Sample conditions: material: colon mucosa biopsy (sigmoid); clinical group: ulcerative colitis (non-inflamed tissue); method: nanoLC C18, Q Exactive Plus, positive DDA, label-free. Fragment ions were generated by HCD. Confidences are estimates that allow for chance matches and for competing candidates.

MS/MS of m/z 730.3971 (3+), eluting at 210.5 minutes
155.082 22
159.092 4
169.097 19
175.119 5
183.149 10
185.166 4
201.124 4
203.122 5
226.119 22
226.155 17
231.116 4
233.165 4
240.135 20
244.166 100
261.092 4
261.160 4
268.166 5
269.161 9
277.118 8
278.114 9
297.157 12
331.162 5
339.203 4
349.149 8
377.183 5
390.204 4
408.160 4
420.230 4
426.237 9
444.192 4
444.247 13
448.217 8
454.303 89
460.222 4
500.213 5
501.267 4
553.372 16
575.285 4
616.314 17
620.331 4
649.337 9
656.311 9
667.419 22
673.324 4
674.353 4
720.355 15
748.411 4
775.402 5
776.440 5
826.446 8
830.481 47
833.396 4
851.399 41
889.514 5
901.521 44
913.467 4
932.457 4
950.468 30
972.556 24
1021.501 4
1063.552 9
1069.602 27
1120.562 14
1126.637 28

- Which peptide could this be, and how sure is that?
  SDKLFEMVLGPAAYNVPLPK 0.99

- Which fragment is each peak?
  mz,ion
155.082,int(GP)
169.097,int(PA)
203.122,int(MV-CO)
226.119,int(GPA)
226.155,y2-H2O
231.116,int(MV)
233.165,int(LF-CO)
240.135,int(PAA)
244.166,y2
261.092,int(EM)
261.160,int(LF)
268.166,int(LGP)
277.118,int(FE)
278.114,int(YN)
297.157,int(GPAA)
331.162,b3
339.203,int(LGPA)
349.149,int(AYN)
377.183,int(YNV)
390.204,int(LFE)
408.160,int(FEM)
426.237,b4-H2O
444.247,b4
448.217,int(AYNV)
454.303,y4
553.372,y5
616.314,int(PAAYNV)
667.419,y6
720.355,b6
830.481,y7
833.396,b7-H2O
851.399,b7
901.521,y8
932.457,b8-H2O
950.468,b8
972.556,y9
1063.552,b9
1069.602,y10
1120.562,b10
1126.637,y11

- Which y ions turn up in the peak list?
  y2, y4, y5, y6, y7, y8, y9, y10 and y11.